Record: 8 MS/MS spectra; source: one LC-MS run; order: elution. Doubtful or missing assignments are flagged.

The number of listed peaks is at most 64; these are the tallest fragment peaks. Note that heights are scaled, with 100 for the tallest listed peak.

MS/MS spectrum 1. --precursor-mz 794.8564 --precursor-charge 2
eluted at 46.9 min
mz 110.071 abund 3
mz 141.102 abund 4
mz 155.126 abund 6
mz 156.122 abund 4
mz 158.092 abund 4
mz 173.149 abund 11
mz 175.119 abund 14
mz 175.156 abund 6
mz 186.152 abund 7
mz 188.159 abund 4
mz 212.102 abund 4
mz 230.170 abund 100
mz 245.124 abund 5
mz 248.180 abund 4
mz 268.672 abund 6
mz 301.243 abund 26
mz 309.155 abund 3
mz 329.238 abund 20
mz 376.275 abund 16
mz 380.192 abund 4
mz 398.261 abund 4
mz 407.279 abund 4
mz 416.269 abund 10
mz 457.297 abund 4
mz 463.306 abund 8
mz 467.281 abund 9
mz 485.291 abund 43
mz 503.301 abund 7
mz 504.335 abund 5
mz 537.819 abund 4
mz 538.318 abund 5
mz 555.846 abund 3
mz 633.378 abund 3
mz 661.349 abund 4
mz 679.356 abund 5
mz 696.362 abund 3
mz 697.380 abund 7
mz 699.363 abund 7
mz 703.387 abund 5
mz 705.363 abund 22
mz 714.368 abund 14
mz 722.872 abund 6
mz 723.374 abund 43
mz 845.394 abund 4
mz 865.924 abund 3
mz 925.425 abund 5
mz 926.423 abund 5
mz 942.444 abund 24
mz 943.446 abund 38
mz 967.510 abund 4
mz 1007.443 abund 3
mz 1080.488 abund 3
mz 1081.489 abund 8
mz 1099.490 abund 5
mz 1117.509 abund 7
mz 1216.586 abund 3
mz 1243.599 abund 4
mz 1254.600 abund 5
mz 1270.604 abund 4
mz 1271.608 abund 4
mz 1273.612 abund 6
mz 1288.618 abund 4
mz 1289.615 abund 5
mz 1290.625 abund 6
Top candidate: [+229.1629]-VSSPPNAM[+15.9949]MS[+79.9663]SR
Confidence: uncertain
Other possibilities: [+229.1629]-VSS[+79.9663]PPNAM[+15.9949]MSSR, outside chance; [+229.1629]-VSSPPNAM[+15.9949]MSS[+79.9663]R, outside chance; [+229.1629]-VSS[+79.9663]PPNAMM[+15.9949]SSR, outside chance
Positional isomers that this scan does not fully resolve.
Precursor neutral mass: 1587.698 Da
Interpreted peaks, taking the likeliest candidate: 230.170 is cleaved tag, 485.291 is b3-H2O+, 301.243 is a1+, 329.238 is b1+, 175.119 is y1+, 416.269 is b2+, 503.301 is b3+, 245.124 is y2-NH3+, 158.092 is y1-NH3+, 398.261 is b2-H2O+, 380.192 is PPNA internal, 309.155 is PPN internal

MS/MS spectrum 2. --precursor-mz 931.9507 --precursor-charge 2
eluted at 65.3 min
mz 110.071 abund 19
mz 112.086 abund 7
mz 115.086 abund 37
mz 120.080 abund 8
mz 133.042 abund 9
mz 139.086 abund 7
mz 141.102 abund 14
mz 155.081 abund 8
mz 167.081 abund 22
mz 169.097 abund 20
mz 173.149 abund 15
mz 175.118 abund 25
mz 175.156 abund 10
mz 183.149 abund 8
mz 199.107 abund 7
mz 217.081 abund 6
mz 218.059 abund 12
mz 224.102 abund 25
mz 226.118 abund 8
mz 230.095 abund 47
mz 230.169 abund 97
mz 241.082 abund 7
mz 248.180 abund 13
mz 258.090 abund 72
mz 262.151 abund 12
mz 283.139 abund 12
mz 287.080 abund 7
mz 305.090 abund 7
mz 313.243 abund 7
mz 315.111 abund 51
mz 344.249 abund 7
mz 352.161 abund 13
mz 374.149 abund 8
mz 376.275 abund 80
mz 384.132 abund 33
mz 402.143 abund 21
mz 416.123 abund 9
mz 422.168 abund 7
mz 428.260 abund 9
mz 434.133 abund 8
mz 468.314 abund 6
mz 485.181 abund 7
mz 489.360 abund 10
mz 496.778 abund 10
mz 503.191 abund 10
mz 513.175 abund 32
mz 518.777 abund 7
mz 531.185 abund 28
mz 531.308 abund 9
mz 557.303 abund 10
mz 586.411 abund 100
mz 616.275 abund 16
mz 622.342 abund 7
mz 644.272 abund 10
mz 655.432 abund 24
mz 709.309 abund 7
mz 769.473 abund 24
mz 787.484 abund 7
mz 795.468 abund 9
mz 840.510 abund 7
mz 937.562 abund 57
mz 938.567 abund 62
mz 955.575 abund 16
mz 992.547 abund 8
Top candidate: [+42.0106]-AAPC[+57.0215]GSELPANS[+79.9663]PLK[+229.1629]
Confidence: secure
Other possibilities: none found
Bonds covered: 3 of 14; Precursor neutral mass: 1861.887 Da
Interpreted peaks: 586.411 is y3+, 230.169 is cleaved tag, 376.275 is y1+, 938.567 is y7-H3PO4+ isotope, 937.562 is y7-H3PO4+, 315.111 is PC[+57.0215]G internal, 531.185 is PC[+57.0215]GSE internal, 655.432 is y4-H3PO4+, 769.473 is y5-H3PO4+, 167.081 is b2-H2O+, 402.143 is PC[+57.0215]GS internal, 283.139 is PAN internal, 489.360 is y2+, 644.272 is PC[+57.0215]GSEL internal, 133.042 is imm(C(cam)), 434.133 is C[+57.0215]GSE internal, 287.080 is C[+57.0215]GS-H2O internal, 840.510 is y6-H3PO4+, 305.090 is C[+57.0215]GS internal

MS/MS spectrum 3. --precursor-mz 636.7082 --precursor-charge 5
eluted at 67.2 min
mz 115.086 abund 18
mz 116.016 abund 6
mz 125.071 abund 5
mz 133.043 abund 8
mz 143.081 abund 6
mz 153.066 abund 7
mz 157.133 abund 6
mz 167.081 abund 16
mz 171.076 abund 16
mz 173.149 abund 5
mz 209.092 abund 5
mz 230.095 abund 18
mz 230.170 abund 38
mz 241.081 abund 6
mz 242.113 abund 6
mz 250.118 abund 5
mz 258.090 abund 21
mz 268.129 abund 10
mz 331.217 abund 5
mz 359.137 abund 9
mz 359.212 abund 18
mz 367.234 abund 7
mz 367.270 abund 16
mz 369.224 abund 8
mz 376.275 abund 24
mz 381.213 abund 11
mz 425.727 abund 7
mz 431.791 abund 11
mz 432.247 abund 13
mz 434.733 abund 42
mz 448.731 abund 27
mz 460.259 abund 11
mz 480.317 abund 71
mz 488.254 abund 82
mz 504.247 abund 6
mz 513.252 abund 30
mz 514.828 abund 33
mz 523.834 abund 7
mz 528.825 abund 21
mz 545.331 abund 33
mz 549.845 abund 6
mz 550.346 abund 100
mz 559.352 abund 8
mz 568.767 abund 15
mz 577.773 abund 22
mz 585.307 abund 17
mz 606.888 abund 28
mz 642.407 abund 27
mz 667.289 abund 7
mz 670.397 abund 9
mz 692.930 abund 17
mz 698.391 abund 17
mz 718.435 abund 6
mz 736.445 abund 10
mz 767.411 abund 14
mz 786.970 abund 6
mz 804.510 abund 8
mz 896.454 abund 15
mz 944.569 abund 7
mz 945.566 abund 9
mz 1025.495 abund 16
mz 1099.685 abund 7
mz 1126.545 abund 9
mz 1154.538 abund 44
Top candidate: [+229.1629]-EEPLS[+79.9663]EEEPC[+57.0215]TSTAIAS[+79.9663]PEK[+229.1629]K[+229.1629]
Confidence: secure
Other possibilities: none found
Bonds covered: 8 of 20; Precursor neutral mass: 3178.505 Da
Interpreted peaks: 550.346 is y6-H3PO4++, 488.254 is b2+, 480.317 is y4++, 1154.538 is b8-H3PO4+, 230.170 is cleaved tag, 514.828 is y5-H3PO4++, 606.888 is y7-H3PO4++, 642.407 is y8-H3PO4++, 376.275 is y1+, 258.090 is PC[+57.0215] internal, 359.212 is b1+, 230.095 is PC[+57.0215]-CO internal, 698.391 is b4+, 692.930 is y9-H3PO4++, 585.307 is b3+, 1025.495 is b7-H3PO4+, 367.270 is y2++, 896.454 is b6-H3PO4+, 767.411 is b5-H3PO4+, 431.791 is y3++, 460.259 is a2+, 736.445 is y10-H3PO4++, 670.397 is a4+, 359.137 is PC[+57.0215]T internal, 133.043 is imm(C(cam)), 1099.685 is y6-H3PO4+, 786.970 is y11-H3PO4++, 331.217 is a1+

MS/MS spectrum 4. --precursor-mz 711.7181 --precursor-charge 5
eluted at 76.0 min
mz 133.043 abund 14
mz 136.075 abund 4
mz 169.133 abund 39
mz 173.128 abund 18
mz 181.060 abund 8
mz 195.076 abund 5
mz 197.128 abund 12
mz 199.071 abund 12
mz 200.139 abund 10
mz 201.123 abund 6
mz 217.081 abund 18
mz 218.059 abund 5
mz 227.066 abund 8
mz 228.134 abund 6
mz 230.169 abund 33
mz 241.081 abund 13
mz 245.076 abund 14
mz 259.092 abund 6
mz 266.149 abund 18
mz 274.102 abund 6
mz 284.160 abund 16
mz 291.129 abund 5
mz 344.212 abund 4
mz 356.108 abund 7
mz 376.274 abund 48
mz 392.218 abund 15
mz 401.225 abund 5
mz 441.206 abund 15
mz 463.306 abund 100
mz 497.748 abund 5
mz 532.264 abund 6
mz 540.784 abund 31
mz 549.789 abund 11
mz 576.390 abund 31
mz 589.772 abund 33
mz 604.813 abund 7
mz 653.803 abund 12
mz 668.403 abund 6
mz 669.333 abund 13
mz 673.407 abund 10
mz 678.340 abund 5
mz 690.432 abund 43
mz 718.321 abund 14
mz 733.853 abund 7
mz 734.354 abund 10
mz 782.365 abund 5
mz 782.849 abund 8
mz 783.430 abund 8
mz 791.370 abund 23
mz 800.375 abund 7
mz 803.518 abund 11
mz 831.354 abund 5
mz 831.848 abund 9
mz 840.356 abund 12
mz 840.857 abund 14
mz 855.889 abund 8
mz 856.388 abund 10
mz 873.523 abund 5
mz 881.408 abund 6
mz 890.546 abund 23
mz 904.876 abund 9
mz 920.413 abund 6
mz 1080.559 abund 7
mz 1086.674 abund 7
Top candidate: [+229.1629]-NVRS[+79.9663]DIS[+79.9663]DQEEDEESEGC[+57.0215]PVSINLSK[+229.1629]
Confidence: secure
Other possibilities: none found
Bonds covered: 10 of 25; Precursor neutral mass: 3553.554 Da
Interpreted peaks: 463.306 is y2+, 376.274 is y1+, 690.432 is y4+, 169.133 is PV-CO internal, 230.169 is cleaved tag, 589.772 is b8-H3PO4++, 576.390 is y3+, 890.546 is y6+, 217.081 is ES internal, 173.128 is SI-CO internal, 266.149 is PVS-H2O internal, 284.160 is PVS internal, 392.218 is b5-H3PO4++, 441.206 is b5++, 718.321 is b10-H3PO4++, 133.043 is imm(C(cam)), 840.857 is b12-H3PO4++ isotope, 245.076 is ED internal, 241.081 is EE-H2O internal, 197.128 is PV internal, 840.356 is b12-H3PO4++, 199.071 is ES-H2O internal, 653.803 is b9-H3PO4++, 803.518 is y5+, 200.139 is IN-CO internal, 673.407 is y4-NH3+, 904.876 is b13-H3PO4++, 782.849 is b11-H3PO4++, 783.430 is b5-H3PO4+, 227.066 is ED-H2O internal, 1086.674 is y8+, 532.264 is b7-H3PO4++, 668.403 is b4-H3PO4+, 228.134 is IN internal, 201.123 is SI internal, 259.092 is EE internal, 274.102 is SEG internal, 881.408 is b5+, 873.523 is y6-NH3+, 218.059 is GC[+57.0215] internal, 497.748 is b6++, 344.212 is b1+

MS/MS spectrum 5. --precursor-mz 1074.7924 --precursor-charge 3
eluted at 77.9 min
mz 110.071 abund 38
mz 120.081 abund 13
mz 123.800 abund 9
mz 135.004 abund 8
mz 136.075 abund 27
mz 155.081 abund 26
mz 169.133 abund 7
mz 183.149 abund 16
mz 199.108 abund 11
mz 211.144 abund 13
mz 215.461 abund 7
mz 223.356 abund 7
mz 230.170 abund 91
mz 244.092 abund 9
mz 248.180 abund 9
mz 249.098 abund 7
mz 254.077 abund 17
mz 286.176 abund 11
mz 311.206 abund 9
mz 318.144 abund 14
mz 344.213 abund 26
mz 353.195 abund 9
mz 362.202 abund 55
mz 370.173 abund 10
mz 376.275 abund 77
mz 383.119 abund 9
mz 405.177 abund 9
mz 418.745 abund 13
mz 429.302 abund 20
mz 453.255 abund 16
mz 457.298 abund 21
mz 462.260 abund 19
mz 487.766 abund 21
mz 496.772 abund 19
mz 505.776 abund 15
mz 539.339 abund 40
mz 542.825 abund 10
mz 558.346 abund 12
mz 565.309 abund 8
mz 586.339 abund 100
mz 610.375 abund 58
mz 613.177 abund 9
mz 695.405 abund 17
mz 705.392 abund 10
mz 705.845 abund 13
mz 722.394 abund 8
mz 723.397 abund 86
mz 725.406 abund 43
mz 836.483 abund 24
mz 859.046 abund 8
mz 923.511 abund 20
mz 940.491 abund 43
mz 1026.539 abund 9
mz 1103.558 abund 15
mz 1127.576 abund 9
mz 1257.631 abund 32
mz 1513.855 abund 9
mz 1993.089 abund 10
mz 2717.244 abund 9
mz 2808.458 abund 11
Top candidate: [+229.1629]-NLEHLSS[+79.9663]FSS[+79.9663]DEDDPGYSQDAYK[+229.1629]
Confidence: outside chance
Other possibilities: [+229.1629]-NLEHLSS[+79.9663]FS[+79.9663]SDEDDPGYSQDAYK[+229.1629], outside chance; [+229.1629]-NLEHLSSFS[+79.9663]S[+79.9663]DEDDPGYSQDAYK[+229.1629], outside chance
Positional isomers that this scan does not fully resolve.
Precursor neutral mass: 3221.355 Da
Interpreted peaks, taking the likeliest candidate: 586.339 is b3+, 230.170 is cleaved tag, 723.397 is b4+, 376.275 is y1+, 610.375 is y3+, 362.202 is b4++, 940.491 is y6+, 725.406 is y4+, 539.339 is y2+, 110.071 is imm(H), 1257.631 is y9+, 136.075 is imm(Y), 155.081 is PG internal, 344.213 is b1+, 836.483 is b5+, 457.298 is b2+, 923.511 is b6+, 429.302 is a2+, 462.260 is b6++, 496.772 is b7-H3PO4++, 695.405 is a4+, 453.255 is b6-H2O++, 1103.558 is y7+, 318.144 is PGY internal, 120.081 is imm(F), 418.745 is b5++, 558.346 is a3+, 705.392 is b4-H2O+, 353.195 is b4-H2O++, 405.177 is PGYS internal, 244.092 is QD internal

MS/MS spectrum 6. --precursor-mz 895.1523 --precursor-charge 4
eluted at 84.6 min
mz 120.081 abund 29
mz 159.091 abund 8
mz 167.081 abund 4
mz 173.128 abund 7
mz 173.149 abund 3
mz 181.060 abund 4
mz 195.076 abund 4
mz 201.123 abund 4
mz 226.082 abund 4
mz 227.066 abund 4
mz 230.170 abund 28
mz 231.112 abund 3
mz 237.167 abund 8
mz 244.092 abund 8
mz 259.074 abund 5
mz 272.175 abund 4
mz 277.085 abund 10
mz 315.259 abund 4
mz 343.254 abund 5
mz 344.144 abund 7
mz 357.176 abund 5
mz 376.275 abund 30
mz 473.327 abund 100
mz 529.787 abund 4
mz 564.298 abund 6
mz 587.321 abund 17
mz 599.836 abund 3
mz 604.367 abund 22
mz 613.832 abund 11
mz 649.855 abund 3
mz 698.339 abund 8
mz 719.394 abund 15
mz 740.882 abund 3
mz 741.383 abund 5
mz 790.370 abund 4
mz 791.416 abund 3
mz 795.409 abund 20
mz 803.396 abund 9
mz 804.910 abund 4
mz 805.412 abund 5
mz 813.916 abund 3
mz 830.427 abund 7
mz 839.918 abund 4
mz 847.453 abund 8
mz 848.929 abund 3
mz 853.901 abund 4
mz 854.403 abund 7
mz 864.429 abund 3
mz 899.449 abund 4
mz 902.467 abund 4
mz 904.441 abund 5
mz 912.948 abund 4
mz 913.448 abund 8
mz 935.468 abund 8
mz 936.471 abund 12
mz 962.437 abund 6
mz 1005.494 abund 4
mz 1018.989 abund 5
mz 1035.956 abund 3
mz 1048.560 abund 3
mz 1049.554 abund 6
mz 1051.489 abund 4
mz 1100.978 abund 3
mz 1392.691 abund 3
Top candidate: [+229.1629]-LEDSEVRS[+79.9663]VASNQSEM[+15.9949]EFS[+79.9663]SLQDMPK[+229.1629]
Confidence: outside chance
Other possibilities: [+229.1629]-LEDSEVRS[+79.9663]VASNQSEM[+15.9949]EFSS[+79.9663]LQDMPK[+229.1629], outside chance; [+229.1629]-LEDSEVRS[+79.9663]VAS[+79.9663]NQSEM[+15.9949]EFSSLQDMPK[+229.1629], outside chance; [+229.1629]-LEDSEVRS[+79.9663]VASNQS[+79.9663]EM[+15.9949]EFSSLQDMPK[+229.1629], outside chance
Positional isomers that this scan does not fully resolve.
Precursor neutral mass: 3576.580 Da
Interpreted peaks, taking the likeliest candidate: 473.327 is y2+, 376.275 is y1+, 120.081 is imm(F), 230.170 is cleaved tag, 604.367 is y3+, 587.321 is b3+, 719.394 is y4+, 613.832 is b9-H3PO4++, 277.085 is EM[+15.9949] internal, 803.396 is b5+, 847.453 is y5+, 237.167 is y2++, 244.092 is QD internal, 698.339 is b10++, 830.427 is y5-NH3+, 854.403 is b13-H2O++ isotope, 173.128 is SL-CO internal, 564.298 is b8-H3PO4++, 259.074 is EM[+15.9949]-H2O internal, 343.254 is b1+, 357.176 is LQD internal, 315.259 is a1+, 529.787 is b7++, 201.123 is SL internal, 853.901 is b13-H2O++, 902.467 is b6+, 813.916 is b13-H3PO4++, 1392.691 is y10-H3PO4+

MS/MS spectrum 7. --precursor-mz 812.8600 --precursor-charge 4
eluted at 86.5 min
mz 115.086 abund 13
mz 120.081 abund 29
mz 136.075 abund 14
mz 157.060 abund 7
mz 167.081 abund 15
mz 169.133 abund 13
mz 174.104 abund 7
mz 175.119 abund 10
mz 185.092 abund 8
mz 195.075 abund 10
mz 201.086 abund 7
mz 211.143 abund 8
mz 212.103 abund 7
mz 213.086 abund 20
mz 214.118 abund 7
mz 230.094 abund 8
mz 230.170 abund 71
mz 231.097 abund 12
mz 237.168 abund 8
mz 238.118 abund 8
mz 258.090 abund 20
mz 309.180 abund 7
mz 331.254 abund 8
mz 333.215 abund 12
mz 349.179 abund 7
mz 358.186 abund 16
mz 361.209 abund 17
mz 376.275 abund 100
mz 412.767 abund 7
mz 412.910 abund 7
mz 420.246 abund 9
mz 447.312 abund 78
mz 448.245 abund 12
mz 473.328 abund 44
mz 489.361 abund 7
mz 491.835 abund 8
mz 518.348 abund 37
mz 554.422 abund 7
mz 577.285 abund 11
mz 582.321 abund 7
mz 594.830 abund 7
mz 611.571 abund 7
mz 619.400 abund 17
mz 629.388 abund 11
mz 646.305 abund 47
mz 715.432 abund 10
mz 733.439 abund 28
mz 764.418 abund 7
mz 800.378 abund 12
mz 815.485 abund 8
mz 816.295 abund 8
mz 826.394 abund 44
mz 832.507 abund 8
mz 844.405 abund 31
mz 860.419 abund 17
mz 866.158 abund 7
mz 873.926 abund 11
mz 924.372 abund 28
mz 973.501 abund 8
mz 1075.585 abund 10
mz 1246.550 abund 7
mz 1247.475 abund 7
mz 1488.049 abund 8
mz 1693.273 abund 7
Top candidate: [+229.1629]-MSES[+79.9663]PTPC[+57.0215]S[+79.9663]GSSFEETEALVNTAAK[+229.1629]
Confidence: outside chance
Other possibilities: [+229.1629]-MSES[+79.9663]PTPC[+57.0215]SGS[+79.9663]SFEETEALVNTAAK[+229.1629], outside chance; [+229.1629]-MSES[+79.9663]PTPC[+57.0215]SGSS[+79.9663]FEETEALVNTAAK[+229.1629], outside chance; [+229.1629]-MSES[+79.9663]PTPC[+57.0215]SGSSFEET[+79.9663]EALVNTAAK[+229.1629], outside chance
Positional isomers that this scan does not fully resolve.
Precursor neutral mass: 3247.411 Da
Interpreted peaks, taking the likeliest candidate: 376.275 is y1+, 447.312 is y2+, 230.170 is cleaved tag, 646.305 is b4-H3PO4+, 518.348 is y3+, 844.405 is b6-H3PO4+, 120.081 is imm(F), 733.439 is y5+, 924.372 is b6-H2O+, 258.090 is PC[+57.0215] internal, 213.086 is ET-H2O internal, 361.209 is b1+, 619.400 is y4+, 448.245 is b2+, 231.097 is ET internal, 333.215 is a1+, 577.285 is b3+, 715.432 is y5-H2O+, 420.246 is a2+, 815.485 is y6-NH3+, 230.094 is PC[+57.0215]-CO internal, 832.507 is y6+, 214.118 is VN internal, 201.086 is EA internal

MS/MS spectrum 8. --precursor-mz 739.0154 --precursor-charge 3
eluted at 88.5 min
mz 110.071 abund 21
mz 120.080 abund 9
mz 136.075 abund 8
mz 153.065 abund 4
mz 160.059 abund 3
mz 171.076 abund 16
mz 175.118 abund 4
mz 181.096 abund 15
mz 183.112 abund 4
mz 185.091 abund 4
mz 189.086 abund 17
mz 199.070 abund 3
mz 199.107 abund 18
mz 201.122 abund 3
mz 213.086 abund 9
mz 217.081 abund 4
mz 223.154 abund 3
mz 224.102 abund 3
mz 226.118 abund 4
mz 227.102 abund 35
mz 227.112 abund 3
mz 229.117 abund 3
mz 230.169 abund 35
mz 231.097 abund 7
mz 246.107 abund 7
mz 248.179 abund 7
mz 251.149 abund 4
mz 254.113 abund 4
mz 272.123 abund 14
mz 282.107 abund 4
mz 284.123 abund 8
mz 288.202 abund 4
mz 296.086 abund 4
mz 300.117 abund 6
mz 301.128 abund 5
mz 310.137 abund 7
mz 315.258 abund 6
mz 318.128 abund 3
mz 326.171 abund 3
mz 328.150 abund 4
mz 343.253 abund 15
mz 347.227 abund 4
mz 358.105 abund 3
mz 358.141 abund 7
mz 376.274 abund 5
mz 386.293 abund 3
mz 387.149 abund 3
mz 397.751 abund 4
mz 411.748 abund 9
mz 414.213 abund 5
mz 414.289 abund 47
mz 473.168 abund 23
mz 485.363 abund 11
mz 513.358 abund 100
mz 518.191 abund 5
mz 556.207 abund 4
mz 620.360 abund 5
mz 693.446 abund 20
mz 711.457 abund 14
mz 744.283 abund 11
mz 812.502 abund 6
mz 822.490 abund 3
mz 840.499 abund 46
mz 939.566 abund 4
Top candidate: [+229.1629]-LAVPTEVSTEVPEMDTS[+79.9663]T
Confidence: uncertain
Other possibilities: [+229.1629]-LAVPTEVSTEVPEMDT[+79.9663]ST, outside chance; [+229.1629]-LAVPTEVS[+79.9663]TEVPEMDTST, outside chance; [+229.1629]-LAVPTEVSTEVPEMDTST[+79.9663], outside chance
Positional isomers that this scan does not fully resolve.
Precursor neutral mass: 2214.024 Da
Interpreted peaks, taking the likeliest candidate: 513.358 is b3+, 414.289 is b2+, 840.499 is b6+, 227.102 is PE internal, 230.169 is cleaved tag, 473.168 is PEMD internal, 693.446 is b5-H2O+, 199.107 is PT internal, 189.086 is y2-H3PO4+, 343.253 is b1+, 181.096 is PT-H2O internal, 711.457 is b5+, 485.363 is a3+, 213.086 is TE-H2O internal, 310.137 is PTE-H2O internal, 231.097 is TE internal, 358.141 is PEM internal, 812.502 is a6+, 300.117 is STE-H2O internal, 315.258 is a1+, 939.566 is b7+, 217.081 is DT internal, 328.150 is PTE internal, 201.122 is EV-CO internal, 822.490 is b6-H2O+, 199.070 is DT-H2O internal, 229.117 is EV internal, 318.128 is STE internal, 326.171 is EVP internal, 386.293 is a2+

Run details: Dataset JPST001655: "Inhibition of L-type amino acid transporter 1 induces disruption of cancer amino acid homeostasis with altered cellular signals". Sample species: Homo sapiens. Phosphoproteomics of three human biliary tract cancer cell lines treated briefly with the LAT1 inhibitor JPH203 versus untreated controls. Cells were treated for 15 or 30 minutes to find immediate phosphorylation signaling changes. Recorded for this sample: material: biliary tract cancer cells; strain: KKU-100; time: 15 min; extract: Fe(III)-IMAC phosphopeptide enrichment. Digest: trypsin. The mass spectrometer was Q Exactive.